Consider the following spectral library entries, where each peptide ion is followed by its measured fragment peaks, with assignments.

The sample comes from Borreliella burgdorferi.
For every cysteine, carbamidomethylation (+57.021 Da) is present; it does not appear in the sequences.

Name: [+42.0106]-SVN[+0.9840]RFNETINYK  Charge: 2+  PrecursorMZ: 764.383
(110.071 9);
(129.102 41) "y1-H2O";
(130.086 24) "y1-NH3";
(136.076 52) "immonium Y";
(147.113 47) "y1";
(250.119 19);
(292.166 10) "y2-H2O";
(310.177 67) "y2";
(407.194 25) "y3-NH3";
(424.220 48) "y3";
(445.711 9) "b7++";
(487.229 10) "b8-H2O++";
(496.235 9) "b8++";
(500.258 12) "b4";
(537.305 10) "y4";
(638.352 11) "y5";
(647.328 9) "b5";
(734.368 10);
(742.880 34);
(755.870 35) "precursor-NH3++";
(761.371 19) "b6";
(847.406 9);
(862.419 15) "a7";
(890.413 54) "b7";
(947.437 15);
(963.466 12) "a8";
(973.451 29) "b8-H2O";
(991.462 77) "b8";
(1033.543 14);
(1059.526 10);
(1060.521 13);
(1076.550 68) "a9";
(1087.521 11) "b9-NH3";
(1104.546 74) "b9";
(1175.583 24);
(1190.594 21) "a10";
(1201.562 24) "b10-NH3";
(1218.588 100) "b10";
(1353.657 34) "a11";
(1381.652 16) "b11"
Conf.: highly likely